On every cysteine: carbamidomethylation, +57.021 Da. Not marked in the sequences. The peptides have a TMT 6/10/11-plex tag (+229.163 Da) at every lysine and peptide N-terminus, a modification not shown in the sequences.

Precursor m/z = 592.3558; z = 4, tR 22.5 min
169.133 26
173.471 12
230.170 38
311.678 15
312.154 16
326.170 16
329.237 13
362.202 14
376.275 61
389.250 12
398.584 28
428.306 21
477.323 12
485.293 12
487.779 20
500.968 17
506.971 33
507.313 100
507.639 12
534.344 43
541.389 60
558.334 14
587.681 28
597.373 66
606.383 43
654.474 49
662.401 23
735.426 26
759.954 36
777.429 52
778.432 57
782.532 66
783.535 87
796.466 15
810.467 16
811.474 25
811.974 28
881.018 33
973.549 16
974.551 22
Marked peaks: 376.275 [y1], 507.313 [y2], 606.383 [y3], 735.426 [y4], 485.293 [b3], 311.678 [b4(2+)], 362.202 [b5(2+)], 597.373 [b7(2+)], 398.584 [b7(3+)], 759.954 [b10(2+)], 506.971 [b10(3+)], 881.018 [b12(2+)], 587.681 [b12(3+)], 326.170 [int PLD], 230.170 [tag ion]
Possible identities: {"PTGHTLKPLDIEVMK": "secure"}
Modified residues: only the fixed ones | Monoisotopic mass: 2365.4012 Da | Precursor mass error: -3.0 ppm | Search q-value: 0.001 | Organism: Chaetomium thermophilum

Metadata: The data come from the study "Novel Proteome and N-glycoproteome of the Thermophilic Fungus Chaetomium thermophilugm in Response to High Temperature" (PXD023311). Sampled organism(s): Thermochaetoides thermophila. Sample details: strain: CGMCC 3.17990; material: mycelium; medium: CCM medium; time: 3 days growth; temperature: 30, 50 and 55 °C mixed in one TMT set; fraction: 13. The protein sample was treated with trypsin for digestion. MS/MS on Q Exactive Plus, fragmentation by HCD.